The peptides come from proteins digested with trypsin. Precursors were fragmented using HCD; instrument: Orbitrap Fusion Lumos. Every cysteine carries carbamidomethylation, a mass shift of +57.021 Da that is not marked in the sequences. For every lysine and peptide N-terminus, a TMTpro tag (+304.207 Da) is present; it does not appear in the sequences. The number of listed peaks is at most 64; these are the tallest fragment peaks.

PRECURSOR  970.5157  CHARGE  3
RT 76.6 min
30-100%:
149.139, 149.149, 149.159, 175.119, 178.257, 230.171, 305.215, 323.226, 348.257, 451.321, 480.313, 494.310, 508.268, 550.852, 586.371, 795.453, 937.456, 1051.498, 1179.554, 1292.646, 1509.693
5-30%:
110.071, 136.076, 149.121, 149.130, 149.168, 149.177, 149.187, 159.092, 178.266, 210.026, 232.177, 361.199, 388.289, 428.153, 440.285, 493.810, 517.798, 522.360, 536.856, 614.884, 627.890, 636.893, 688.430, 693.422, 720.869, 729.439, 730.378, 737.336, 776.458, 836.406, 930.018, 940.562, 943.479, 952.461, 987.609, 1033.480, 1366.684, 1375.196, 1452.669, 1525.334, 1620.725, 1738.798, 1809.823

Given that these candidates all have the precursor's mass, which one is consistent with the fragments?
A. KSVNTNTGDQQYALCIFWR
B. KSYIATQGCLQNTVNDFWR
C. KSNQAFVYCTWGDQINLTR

Result: B, KSYIATQGCLQNTVNDFWR. A count of matched b and y ions gives 3 for A, 20 for B and 1 for C.

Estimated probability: 99%
Fragment matches: Y immonium (136.076), W immonium (159.092), y1 (175.119), intact tag (305.215), y2 (361.199), b3++ (494.310), y3 (508.268), b4++ (550.852), b5++ (586.371), b6-H2O++ (627.890), b6++ (636.893), b8++ (729.439), y5 (737.336), y6 (836.406), b11++ (930.018), y7 (937.456), b3 (987.609), y8-H2O (1033.480), y8 (1051.498), y9 (1179.554), y10 (1292.646), y11 (1452.669), y12 (1509.693), y13-NH3 (1620.725), y14 (1738.798), y15 (1809.823)